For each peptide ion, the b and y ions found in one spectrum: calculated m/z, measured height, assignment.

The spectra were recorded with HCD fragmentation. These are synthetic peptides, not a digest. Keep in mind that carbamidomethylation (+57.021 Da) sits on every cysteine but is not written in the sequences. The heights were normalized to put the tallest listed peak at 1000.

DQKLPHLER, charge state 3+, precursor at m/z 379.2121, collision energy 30
175.119 ... 241 <y1+> | 209.126 ... 10 <y3++> | 244.093 ... 86 <b2+> | 277.656 ... 491 <y4++> |
304.162 ... 202 <y2+> | 326.182 ... 1000 <y5++> | 382.724 ... 161 <y6++> | 417.246 ... 751 <y3+> |
446.772 ... 127 <y7++> | 485.272 ... 66 <b4+> | 554.305 ... 352 <y4+> | 651.357 ... 889 <y5+> |
719.383 ... 48 <b6+> | 764.441 ... 88 <y6+>

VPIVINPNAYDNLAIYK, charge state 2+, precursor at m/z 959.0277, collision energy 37
147.113 ... 82 <y1+> | 197.128 ... 499 <b2+> | 310.176 ... 207 <y2+> | 310.213 ... 1000 <b3+> |
409.281 ... 330 <b4+> | 494.297 ... 88 <y4+> | 522.365 ... 54 <b5+> | 607.381 ... 35 <y5+> |
636.408 ... 50 <b6+> | 641.327 ... 8 <y11++> | 698.349 ... 3 <y12++> | 721.424 ... 59 <y6+> |
836.451 ... 36 <y7+> | 847.504 ... 7 <b8+> | 918.541 ... 23 <b9+> | 999.515 ... 29 <y8+> |
1070.552 ... 26 <y9+> | 1184.595 ... 14 <y10+> | 1196.631 ... 8 <b11+> | 1281.647 ... 72 <y11+> |
1310.674 ... 9 <b12+> | 1395.690 ... 20 <y12+> | 1508.774 ... 11 <y13+> | 1607.843 ... 3 <y14+>

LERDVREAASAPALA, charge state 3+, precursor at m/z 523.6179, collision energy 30
203.139 ... 57 <y2+> | 243.134 ... 7 <b2+> | 371.229 ... 10 <y4+> | 478.762 ... 5 <y10++> |
514.262 ... 23 <b4+> | 564.294 ... 25 <b10++> | 585.809 ... 25 <y12++> | 599.812 ... 267 <b11++> |
648.339 ... 46 <b12++> | 683.857 ... 1000 <b13++> | 740.399 ... 106 <b14++>

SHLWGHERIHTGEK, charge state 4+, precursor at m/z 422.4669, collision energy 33
147.113 ... 602 <y1+> | 167.092 ... 169 <y3++> | 225.098 ... 1000 <b2+> | 276.155 ... 115 <y2+> |
286.145 ... 65 <y5++> | 333.177 ... 202 <y3+> | 338.182 ... 205 <b3+> | 369.528 ... 87 <y9+++> |
388.535 ... 68 <y10+++> | 434.225 ... 228 <y4+> | 471.237 ... 72 <b12+++> | 485.259 ... 229 <y8++> |
502.246 ... 86 <b8++> | 553.789 ... 204 <y9++> | 581.283 ... 101 <b5+> | 582.299 ... 427 <y10++> |
627.318 ... 63 <b10++> | 675.339 ... 245 <y11++>

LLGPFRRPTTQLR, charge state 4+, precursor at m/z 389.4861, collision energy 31
175.119 ... 60 <y1+> | 227.175 ... 15 <b2+> | 288.203 ... 8 <y2+> | 358.208 ... 9 <y6++> |
416.262 ... 13 <y3+> | 424.583 ... 27 <y10+++> | 436.259 ... 20 <y7++> | 443.590 ... 775 <y11+++> |
481.284 ... 1000 <y12+++> | 514.310 ... 5 <y8++> | 517.309 ... 25 <y4+> | 587.844 ... 7 <y9++> |
618.357 ... 11 <y5+> | 634.367 ... 23 <b11++> | 636.370 ... 5 <y10++> | 664.881 ... 6 <y11++> |
715.410 ... 51 <y6+>

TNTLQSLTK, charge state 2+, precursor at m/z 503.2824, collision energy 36
147.113 ... 338 <y1+> | 216.098 ... 1000 <b2+> | 248.160 ... 561 <y2+> | 317.146 ... 186 <b3+> |
345.213 ... 12 <y6++> | 361.245 ... 235 <y3+> | 430.230 ... 177 <b4+> | 448.277 ... 717 <y4+> |
576.335 ... 695 <y5+> | 689.419 ... 577 <y6+> | 790.467 ... 644 <y7+> | 904.510 ... 108 <y8+>

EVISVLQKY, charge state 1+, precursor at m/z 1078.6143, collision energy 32
229.118 ... 935 <b2+> | 310.176 ... 1000 <y2+> | 342.202 ... 688 <b3+> | 429.234 ... 988 <b4+> |
438.235 ... 434 <y3+> | 528.303 ... 730 <b5+> | 551.319 ... 639 <y4+> | 641.387 ... 406 <b6+> |
650.387 ... 213 <y5+> | 737.419 ... 367 <y6+> | 769.445 ... 71 <b7+> | 850.503 ... 126 <y7+> |
897.540 ... 69 <b8+>

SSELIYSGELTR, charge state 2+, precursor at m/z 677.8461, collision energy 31
175.071 ... 83 <b2+> | 175.119 ... 58 <y1+> | 276.167 ... 26 <y2+> | 304.114 ... 369 <b3+> |
389.251 ... 43 <y3+> | 417.198 ... 294 <b4+> | 518.293 ... 17 <y4+> | 530.282 ... 42 <b5+> |
575.315 ... 142 <y5+> | 662.347 ... 320 <y6+> | 693.345 ... 5 <b6+> | 780.377 ... 4 <b7+> |
825.410 ... 1000 <y7+> | 938.494 ... 432 <y8+> | 1051.578 ... 135 <y9+> | 1180.621 ... 26 <y10+>

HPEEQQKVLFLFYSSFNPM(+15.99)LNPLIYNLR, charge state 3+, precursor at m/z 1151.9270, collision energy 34
175.119 ... 225 <y1+> | 235.119 ... 445 <b2+> | 288.203 ... 107 <y2+> | 311.135 ... 84 <b5++> |
402.246 ... 136 <y3+> | 565.309 ... 512 <y4+> | 618.822 ... 81 <b10++> | 675.364 ... 84 <b11++> |
678.393 ... 187 <y5+> | 680.376 ... 268 <y11++> | 749.321 ... 175 <b6+> | 877.416 ... 186 <b7+> |
888.530 ... 1000 <y7+> | 976.485 ... 122 <b8+> | 1002.573 ... 448 <y8+> | 1089.569 ... 141 <b9+> |
1115.657 ... 260 <y9+> | 1359.745 ... 528 <y11+> | 1473.788 ... 202 <y12+>

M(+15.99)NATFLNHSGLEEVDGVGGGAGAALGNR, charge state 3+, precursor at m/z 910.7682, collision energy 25
175.119 ... 18 <y1+> | 262.086 ... 90 <b2+> | 333.123 ... 106 <b3+> | 346.183 ... 115 <y3+> |
450.736 ... 27 <y11++> | 459.267 ... 78 <y4+> | 530.305 ... 99 <y5+> | 658.363 ... 209 <y7+> |
666.306 ... 98 <b12++> | 729.400 ... 99 <y8+> | 730.827 ... 374 <b13++> | 780.362 ... 145 <b14++> |
786.422 ... 122 <y9+> | 837.875 ... 141 <b15++> | 843.443 ... 213 <y10+> | 866.386 ... 337 <b16++> |
893.440 ... 33 <y20++> | 900.465 ... 1000 <y11+> | 915.920 ... 156 <b17++> | 944.431 ... 85 <b18++> |
972.941 ... 35 <b19++> | 999.533 ... 70 <y12+> | 1036.971 ... 37 <b21++> | 1056.554 ... 157 <y13+> |
1171.581 ... 248 <y14+> | 1199.591 ... 95 <y25++> | 1270.650 ... 36 <y15+> | 1460.647 ... 32 <b13+>

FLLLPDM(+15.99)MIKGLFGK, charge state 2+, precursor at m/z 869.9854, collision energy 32
147.113 ... 98 <y1+> | 204.134 ... 55 <y2+> | 261.160 ... 1000 <b2+> | 351.203 ... 57 <y3+> |
374.244 ... 621 <b3+> | 487.328 ... 26 <b4+> | 520.785 ... 32 <y9++> | 521.308 ... 69 <y5+> |
626.825 ... 273 <y11++> | 649.403 ... 78 <y6+> | 683.367 ... 63 <y12++> | 762.487 ... 53 <y7+> |
1040.563 ... 60 <y9+> | 1252.643 ... 488 <y11+> | 1365.727 ... 50 <y12+> | 1478.811 ... 26 <y13+>

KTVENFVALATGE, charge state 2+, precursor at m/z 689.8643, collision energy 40
148.060 ... 730 <y1+> | 205.082 ... 1000 <y2+> | 230.150 ... 42 <b2+> | 306.130 ... 371 <y3+> |
329.218 ... 49 <b3+> | 360.190 ... 47 <b6++> | 377.167 ... 72 <y4+> | 409.724 ... 98 <b7++> |
458.261 ... 69 <b4+> | 572.304 ... 134 <b5+> | 616.338 ... 16 <b12++> | 719.372 ... 447 <b6+> |
818.441 ... 262 <b7+> | 889.478 ... 723 <b8+> | 1002.562 ... 158 <b9+> | 1073.599 ... 41 <b10+>

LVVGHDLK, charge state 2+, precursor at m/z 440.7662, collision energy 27
147.113 ... 62 <y1+> | 213.160 ... 423 <b2+> | 256.645 ... 10 <y4++> | 260.197 ... 165 <y2+> |
285.156 ... 6 <y5++> | 311.171 ... 8 <b6++> | 312.228 ... 17 <b3+> | 334.690 ... 160 <y6++> |
375.224 ... 45 <y3+> | 384.224 ... 79 <y7++> | 506.309 ... 9 <b5+> | 512.283 ... 62 <y4+> |
569.304 ... 292 <y5+> | 621.336 ... 115 <b6+> | 668.373 ... 1000 <y6+> | 734.420 ... 13 <b7+> |
767.441 ... 129 <y7+>